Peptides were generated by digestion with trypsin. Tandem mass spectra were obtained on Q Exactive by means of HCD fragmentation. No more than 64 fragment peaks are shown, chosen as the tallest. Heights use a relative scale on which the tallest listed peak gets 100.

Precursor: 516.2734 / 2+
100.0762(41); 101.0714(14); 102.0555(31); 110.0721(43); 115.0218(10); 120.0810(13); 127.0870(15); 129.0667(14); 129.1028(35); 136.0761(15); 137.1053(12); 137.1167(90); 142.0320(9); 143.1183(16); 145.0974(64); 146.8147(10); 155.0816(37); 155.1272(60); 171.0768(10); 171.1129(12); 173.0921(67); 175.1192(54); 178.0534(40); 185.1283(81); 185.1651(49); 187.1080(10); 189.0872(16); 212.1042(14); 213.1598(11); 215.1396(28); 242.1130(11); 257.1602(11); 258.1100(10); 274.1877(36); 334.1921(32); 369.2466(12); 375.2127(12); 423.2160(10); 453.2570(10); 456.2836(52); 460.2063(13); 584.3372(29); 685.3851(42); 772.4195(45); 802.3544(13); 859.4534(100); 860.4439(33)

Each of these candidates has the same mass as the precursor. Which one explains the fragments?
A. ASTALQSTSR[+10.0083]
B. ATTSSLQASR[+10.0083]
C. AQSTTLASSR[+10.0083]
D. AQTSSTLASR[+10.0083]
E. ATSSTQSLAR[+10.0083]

E, peptide ATSSTQSLAR[+10.0083]. Matched b and y ions per candidate: 2 for A, 4 for B, 1 for C, 2 for D and 8 for E.

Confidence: confident, 99%
Annotation: 185.13 = y1 | 369.25 = y3 | 456.28 = y4 | 584.34 = y5 | 685.39 = y6 | 772.42 = y7 | 859.45 = y8 | 173.09 = b2 | 334.19 = y6-H2O²⁺ | 155.08 = b2-H2O | 242.11 = b3-H2O | 145.10 = a2 | 171.08 = internal TS-H2O | 189.09 = internal TS | 101.07 = immonium Q